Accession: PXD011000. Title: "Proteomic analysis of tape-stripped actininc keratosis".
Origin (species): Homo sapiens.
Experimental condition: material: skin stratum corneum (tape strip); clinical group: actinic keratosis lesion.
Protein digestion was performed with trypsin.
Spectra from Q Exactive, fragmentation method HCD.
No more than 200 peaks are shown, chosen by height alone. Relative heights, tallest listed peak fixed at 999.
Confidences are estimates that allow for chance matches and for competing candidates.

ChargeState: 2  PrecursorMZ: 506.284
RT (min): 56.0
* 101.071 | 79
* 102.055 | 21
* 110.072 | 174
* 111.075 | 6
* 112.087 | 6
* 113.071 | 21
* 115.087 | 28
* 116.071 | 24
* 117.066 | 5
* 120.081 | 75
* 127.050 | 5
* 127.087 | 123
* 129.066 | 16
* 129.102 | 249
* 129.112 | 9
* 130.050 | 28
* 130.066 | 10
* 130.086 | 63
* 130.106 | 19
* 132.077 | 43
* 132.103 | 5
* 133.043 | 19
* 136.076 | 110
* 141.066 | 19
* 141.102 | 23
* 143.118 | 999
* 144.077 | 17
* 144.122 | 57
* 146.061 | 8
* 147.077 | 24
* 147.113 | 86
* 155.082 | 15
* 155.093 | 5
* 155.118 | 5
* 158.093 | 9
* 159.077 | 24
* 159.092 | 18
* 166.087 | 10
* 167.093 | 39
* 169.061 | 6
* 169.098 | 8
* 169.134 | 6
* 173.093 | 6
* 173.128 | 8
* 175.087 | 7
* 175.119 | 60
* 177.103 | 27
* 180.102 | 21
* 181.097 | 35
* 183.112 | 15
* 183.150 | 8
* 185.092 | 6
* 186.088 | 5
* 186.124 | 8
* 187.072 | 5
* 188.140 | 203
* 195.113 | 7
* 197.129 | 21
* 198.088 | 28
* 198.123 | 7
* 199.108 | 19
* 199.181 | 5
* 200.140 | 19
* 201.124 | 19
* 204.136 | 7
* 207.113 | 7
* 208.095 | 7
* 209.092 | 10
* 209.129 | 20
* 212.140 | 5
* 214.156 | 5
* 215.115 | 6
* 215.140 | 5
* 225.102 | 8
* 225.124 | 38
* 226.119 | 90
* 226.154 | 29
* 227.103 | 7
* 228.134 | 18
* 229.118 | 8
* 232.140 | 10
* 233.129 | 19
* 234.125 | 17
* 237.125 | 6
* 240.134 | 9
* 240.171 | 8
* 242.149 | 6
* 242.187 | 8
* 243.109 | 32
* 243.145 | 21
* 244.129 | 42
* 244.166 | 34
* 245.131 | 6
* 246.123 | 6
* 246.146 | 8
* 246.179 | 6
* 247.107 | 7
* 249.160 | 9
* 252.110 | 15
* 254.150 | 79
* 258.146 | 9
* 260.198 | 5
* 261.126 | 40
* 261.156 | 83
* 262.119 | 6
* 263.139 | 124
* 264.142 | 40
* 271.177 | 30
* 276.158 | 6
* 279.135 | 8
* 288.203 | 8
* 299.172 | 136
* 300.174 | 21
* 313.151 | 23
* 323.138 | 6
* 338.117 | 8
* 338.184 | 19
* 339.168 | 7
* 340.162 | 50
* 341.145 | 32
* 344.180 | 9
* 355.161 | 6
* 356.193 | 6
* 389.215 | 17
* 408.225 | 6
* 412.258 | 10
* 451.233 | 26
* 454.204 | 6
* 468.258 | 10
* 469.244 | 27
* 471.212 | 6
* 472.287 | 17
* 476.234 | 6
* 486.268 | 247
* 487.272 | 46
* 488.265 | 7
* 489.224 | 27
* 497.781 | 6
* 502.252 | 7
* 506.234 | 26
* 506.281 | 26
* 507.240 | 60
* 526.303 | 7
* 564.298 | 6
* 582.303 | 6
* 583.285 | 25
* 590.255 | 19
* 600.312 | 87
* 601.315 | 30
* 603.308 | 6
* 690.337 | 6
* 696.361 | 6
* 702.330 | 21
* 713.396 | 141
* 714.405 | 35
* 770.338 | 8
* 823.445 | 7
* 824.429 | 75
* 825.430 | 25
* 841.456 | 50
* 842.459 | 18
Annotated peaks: 147.113 y1, 261.156 y2, 389.215 y3, 486.268 y4, 600.312 y5, 713.396 y6, 841.456 y7, 299.172 b2, 412.258 b3, 526.303 b4, 129.102 y1-H2O, 130.086 y1-NH3, 243.145 y2-H2O, 244.129 y2-NH3, 468.258 y4-H2O, 469.244 y4-NH3, 583.285 y5-NH3, 824.429 y7-NH3, 143.118 a1, 271.177 a2, 506.281 precursor^2, 198.123 internal-PQ-CO, 200.140 internal-IN-CO, 214.156 internal-QI-CO, 215.115 internal-QN-CO, 226.119 internal-PQ, 228.134 internal-IN, 242.149 internal-QI, 243.109 internal-QN, 340.162 internal-NPQ, 356.193 internal-QIN, 454.204 internal-NPQN, 101.071 immonium Q, 144.122 a1+i, 245.131 y2-NH3+i, 300.174 b2+i, 487.272 y4+i, 601.315 y5+i, 714.405 y6+i, 825.430 y7-NH3+i, 842.459 y7+i
Top hit: (+57.02)-IQINPQNK
Certainty: 90%
Modified residues: carbamidomethylation on the N-terminus
Calculated mass: 1010.5509 Da
Explained intensity: 54%
Bonds covered: 7 of 7
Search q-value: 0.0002
From protein: Dolichyl-diphosphooligosaccharide--protein glycosyltransferase subunit DAD1 (DAD1, P61803)
Protein's organism: Homo sapiens
Order taken from the database: none